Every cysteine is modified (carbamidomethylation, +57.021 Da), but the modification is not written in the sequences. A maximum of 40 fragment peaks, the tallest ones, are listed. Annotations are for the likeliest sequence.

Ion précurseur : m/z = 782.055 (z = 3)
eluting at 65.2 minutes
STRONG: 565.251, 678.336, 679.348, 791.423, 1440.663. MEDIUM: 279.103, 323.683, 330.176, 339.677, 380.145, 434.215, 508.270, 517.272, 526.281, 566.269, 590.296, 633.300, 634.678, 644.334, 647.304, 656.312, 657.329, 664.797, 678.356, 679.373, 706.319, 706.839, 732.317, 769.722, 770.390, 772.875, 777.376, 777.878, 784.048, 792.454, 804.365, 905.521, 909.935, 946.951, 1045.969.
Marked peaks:
m/z 434.215: y3
m/z 565.251: y4
m/z 678.336: y5
m/z 339.677: y5^2+
m/z 791.423: y6
m/z 706.839: y11^2+
m/z 517.272: b9^2+
m/z 656.312: b11^2+
m/z 1440.663: b12
m/z 777.376: b13^2+
m/z 508.270: b9-H2O^2+
m/z 590.296: b10-NH3^2+
m/z 647.304: b11-H2O^2+
m/z 380.145: int(TYD)
m/z 777.878: b13^2+ iso1
Rank 1: IPIHNEDITYDELLLMMQR (confidence 0.90)
Modifications: none | Calculated monoisotopic mass: 2343.1603 Da | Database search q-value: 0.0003 | Order taken from the database: I1-I8, Y10-D11, M17-R19

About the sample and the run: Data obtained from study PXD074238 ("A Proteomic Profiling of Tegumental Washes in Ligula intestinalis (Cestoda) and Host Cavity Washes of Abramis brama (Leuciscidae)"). Experimental condition: extract: PBS wash with protease inhibitors. Protein digestion was performed with trypsin. The data come from timsTOF Pro.